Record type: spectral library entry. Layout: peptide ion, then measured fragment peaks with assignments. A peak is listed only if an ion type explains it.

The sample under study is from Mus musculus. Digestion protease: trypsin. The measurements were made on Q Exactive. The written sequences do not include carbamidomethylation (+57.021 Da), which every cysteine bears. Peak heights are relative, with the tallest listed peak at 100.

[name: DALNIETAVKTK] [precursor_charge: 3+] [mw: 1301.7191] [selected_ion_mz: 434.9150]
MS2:
102.055(15) [E immonium]
129.102(65) [y(1)-H2O]
130.086(7) [y(1)-NH3]
147.112(9) [y(1)]
157.134(11) [int AL-CO]
159.076(100) [a(2)]
169.061(3) [b(2)-H2O]
173.092(6) [int TA]
185.128(6) [int AL]
187.071(40) [b(2)]
200.139(59) [int LN-CO]
215.139(8) [int IE-CO]
228.134(49) [int LN]
228.169(11) [int VK]
230.150(9) [y(2)-H2O]
243.133(9) [int IE]
248.160(20) [y(2)]
272.161(5) [a(3)]
284.123(6) [int ETA-H2O]
300.155(7) [b(3)]
302.133(8) [int ETA]
358.244(5) [y(3)-H2O]
376.254(22) [y(3)]
379.722(5) [y(7)-H2O(2+)]
400.255(5) [int TAVK]
401.202(4) [int ETAV]
414.199(5) [b(4)]
475.323(11) [y(4)]
546.359(13) [y(5)]
647.410(25) [y(6)]
758.444(10) [y(7)-H2O]
776.450(21) [y(7)]
889.525(6) [y(8)]
Match confidence: 0.99

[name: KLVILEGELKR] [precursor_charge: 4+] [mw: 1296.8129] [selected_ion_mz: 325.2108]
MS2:
101.108(14) [a(1)]
102.055(62) [E immonium]
175.118(100) [y(1)]
208.652(22) [y(3)(2+)]
225.159(15) [b(2)-NH3]
242.186(23) [b(2)]
301.686(15) [y(5)(2+)]
303.212(54) [y(2)]
323.244(27) [b(3)-H2O]
341.253(55) [b(3)]
357.199(54) [y(6)-H2O(2+)]
416.296(41) [y(3)]
454.338(38) [b(4)]
602.364(59) [y(5)]
731.402(28) [y(6)]
Match confidence: 0.99

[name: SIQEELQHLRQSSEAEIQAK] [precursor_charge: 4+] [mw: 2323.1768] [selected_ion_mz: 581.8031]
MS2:
173.128(100) [a(2)]
200.139(4) [y(2)-H2O]
201.123(9) [b(2)]
218.150(16) [y(2)]
230.114(3) [int QE-CO]
240.097(5) [int QE-H2O]
242.150(6) [int IQ]
258.108(4) [int QE]
328.197(6) [y(3)-H2O]
329.181(10) [b(3)]
346.207(6) [y(3)]
459.291(7) [y(4)]
588.336(4) [y(5)]
623.824(4) [y(11)(2+)]
624.324(6) [y(11)(2+) iso1]
659.368(5) [y(6)]
680.363(5) [y(12)(2+)]
680.866(6) [y(12)(2+) iso1]
703.022(15) [b(18)(3+)]
740.386(3) [y(13)-NH3(2+)]
748.889(7) [y(13)(2+)]
760.367(7) [b(13)-NH3(2+)]
804.410(5) [y(14)-NH3(2+)]
810.389(3) [b(7)-H2O]
812.920(4) [y(14)(2+)]
813.424(6) [y(14)(2+) iso1]
833.402(3) [b(14)(2+)]
875.446(3) [y(8)]
Match confidence: 0.99